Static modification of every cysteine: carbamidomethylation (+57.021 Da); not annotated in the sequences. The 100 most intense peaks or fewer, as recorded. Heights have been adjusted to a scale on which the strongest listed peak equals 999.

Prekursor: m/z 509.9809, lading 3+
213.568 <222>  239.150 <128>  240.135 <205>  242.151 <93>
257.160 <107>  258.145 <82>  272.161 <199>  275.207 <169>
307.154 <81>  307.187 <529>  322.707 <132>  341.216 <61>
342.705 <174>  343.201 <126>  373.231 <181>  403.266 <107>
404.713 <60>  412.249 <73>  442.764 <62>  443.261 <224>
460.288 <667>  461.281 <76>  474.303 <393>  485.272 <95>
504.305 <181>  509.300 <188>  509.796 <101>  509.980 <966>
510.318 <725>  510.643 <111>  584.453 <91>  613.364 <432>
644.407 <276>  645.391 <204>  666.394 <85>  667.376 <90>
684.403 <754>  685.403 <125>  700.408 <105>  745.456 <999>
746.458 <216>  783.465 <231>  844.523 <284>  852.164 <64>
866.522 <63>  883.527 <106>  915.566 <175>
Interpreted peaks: -
Assignment: no peptide assigned

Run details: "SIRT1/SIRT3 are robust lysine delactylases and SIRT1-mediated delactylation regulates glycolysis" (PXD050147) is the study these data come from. The biological source of the sample is Homo sapiens. HepG2 cell lysates were digested in solution with trypsin. Peptides were enriched with pan anti-Kla or pan anti-Kac antibody beads in NETN buffer, eluted with 0.1% TFA, and analysed label-free on a Q Exactive HF. The digest was prepared with trypsin. Instrument: Q Exactive HF; fragmentation: HCD.